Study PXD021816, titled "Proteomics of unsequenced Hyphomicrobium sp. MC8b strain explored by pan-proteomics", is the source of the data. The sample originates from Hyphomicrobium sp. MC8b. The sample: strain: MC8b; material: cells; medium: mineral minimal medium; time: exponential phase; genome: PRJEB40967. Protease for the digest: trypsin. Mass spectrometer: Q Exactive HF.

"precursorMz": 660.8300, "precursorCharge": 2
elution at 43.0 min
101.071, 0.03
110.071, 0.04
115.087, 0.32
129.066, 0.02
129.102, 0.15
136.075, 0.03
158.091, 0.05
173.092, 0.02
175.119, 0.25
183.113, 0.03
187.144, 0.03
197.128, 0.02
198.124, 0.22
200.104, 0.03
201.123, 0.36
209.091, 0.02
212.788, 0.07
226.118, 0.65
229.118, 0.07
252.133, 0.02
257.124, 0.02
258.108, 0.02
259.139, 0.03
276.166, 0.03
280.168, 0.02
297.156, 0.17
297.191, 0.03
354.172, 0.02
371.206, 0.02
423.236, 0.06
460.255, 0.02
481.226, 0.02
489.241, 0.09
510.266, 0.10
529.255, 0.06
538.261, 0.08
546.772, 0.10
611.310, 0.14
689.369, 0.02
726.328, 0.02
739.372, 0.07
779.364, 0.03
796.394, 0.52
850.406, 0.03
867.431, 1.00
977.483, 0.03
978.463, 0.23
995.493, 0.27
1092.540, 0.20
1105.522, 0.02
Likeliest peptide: DLPQAGQTSFTR (confidence 99%)
PTMs: none
Chemical formula: C56H89N17O20
Calculated monoisotopic mass: 1319.6470 Da
Share of listed intensity explained: 83%
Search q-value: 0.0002
Protein match: UTP--glucose-1-phosphate uridylyltransferase (SAMN04488557_0563, A0A1I7MWC3)
Protein positions: 97-108
Measured neutral mass: 1319.645 Da
Annotation:
Imm-Q 101.071
int. AG 129.066
y1-NH3 158.091
y1 175.119
int. PQ-CO 198.124
int. QA 200.104
a2 201.123
int. PQ 226.118
b2 229.118
int. QAG 257.124
y2-NH3 259.139
y2 276.166
int. PQA 297.156
y3 423.236
y9-H2O 2+ 489.241
y4 510.266
y10-NH3 2+ 538.261
y10 2+ 546.772
y5 611.310
y6 739.372
y7-NH3 779.364
y7 796.394
y8-NH3 850.406
y8 867.431
y9-H2O 977.483
y9-NH3 978.463
y9 995.493
y10 1092.540